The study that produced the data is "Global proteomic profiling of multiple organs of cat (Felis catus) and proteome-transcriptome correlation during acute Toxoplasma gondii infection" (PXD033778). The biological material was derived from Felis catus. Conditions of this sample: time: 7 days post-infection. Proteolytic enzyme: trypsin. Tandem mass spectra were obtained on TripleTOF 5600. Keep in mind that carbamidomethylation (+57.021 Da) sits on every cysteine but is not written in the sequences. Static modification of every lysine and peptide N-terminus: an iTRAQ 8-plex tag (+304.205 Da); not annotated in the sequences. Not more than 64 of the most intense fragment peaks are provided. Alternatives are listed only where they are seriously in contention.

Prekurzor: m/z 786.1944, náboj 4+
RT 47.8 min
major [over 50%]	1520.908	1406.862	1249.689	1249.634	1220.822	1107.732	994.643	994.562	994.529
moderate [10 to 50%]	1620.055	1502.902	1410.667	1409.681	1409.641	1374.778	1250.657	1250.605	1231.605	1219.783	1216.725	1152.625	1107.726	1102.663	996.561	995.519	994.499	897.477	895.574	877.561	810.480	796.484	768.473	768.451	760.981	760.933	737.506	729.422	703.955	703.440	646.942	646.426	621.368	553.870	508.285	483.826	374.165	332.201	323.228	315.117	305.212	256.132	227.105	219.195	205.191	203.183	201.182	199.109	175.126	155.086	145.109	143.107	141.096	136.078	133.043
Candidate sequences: {"KGTVLLADNVICPGTPEFLAYVR": 0.99}
Theoretical neutral mass: 3140.7518 Da | Precursor mass error: -1.0 ppm | From protein: Catechol O-methyltransferase (COMT, A0ABI7ZH93) | Taxon: Felis catus | Precursor neutral mass: 3140.748 Da | Order not shown by the fragments: G2-T3, G14-T15, A20-R23
Fragment annotation:
Imm-C(cam)	133.04
Imm-Y	136.08
cleaved tag	305.21
internal-PEF	374.17
y4	508.29
y5	621.37
b7++	646.43
b8++	703.96
b1	737.51
y6	768.45
b10++	810.48
b3-H2O	877.56
b3	895.57
y7	897.48
y8	994.53
b4	994.64
b5	1107.73
y10	1152.63
b6	1220.82
y11	1249.63
b8	1406.86
y12	1409.68
b9-H2O	1502.90
b9	1520.91